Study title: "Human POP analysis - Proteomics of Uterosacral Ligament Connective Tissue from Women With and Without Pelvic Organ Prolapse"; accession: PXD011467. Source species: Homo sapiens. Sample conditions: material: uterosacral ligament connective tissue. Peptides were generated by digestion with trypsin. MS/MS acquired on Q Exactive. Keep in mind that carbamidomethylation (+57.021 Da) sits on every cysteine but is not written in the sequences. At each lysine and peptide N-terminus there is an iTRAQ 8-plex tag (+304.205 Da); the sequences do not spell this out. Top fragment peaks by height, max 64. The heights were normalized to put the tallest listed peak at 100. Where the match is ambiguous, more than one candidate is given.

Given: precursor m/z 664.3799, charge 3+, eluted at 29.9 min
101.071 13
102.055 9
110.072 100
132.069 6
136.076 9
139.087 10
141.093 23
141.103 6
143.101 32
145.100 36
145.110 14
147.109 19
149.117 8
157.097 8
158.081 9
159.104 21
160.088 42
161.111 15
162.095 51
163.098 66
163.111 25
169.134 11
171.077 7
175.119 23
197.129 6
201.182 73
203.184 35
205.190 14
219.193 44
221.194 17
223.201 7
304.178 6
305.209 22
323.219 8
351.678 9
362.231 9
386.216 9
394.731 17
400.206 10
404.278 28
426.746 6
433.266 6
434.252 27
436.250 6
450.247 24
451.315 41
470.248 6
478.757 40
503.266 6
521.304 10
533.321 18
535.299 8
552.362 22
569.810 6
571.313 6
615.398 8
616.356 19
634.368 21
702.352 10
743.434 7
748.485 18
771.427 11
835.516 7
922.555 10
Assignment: EVTHQGLSSPVTK (confidence 0.99)
Modified residues: only the fixed ones
Formula: C73[13C]14H147N23[15N]2O27
Intensity explained: 36%
Observed mass: 1990.118 Da
Specificity: one end was not made by the enzyme
Order taken from the database: P10-V11
Peaks accounted for: 101.071 [imm(Q)] | 102.055 [imm(E)] | 110.072 [imm(H)] | 305.209 [tag ion] | 386.216 [b(4)++] | 434.252 [b(1)] | 450.247 [b(5)++] | 451.315 [y(1)] | 470.248 [b(6)-NH3++] | 478.757 [b(6)++] | 533.321 [b(2)] | 535.299 [b(7)++] | 552.362 [y(2)] | 569.810 [b(8)-H2O++] | 616.356 [b(3)-H2O] | 634.368 [b(3)] | 743.434 [a(4)] | 748.485 [y(4)] | 771.427 [b(4)] | 835.516 [y(5)] | 922.555 [y(6)]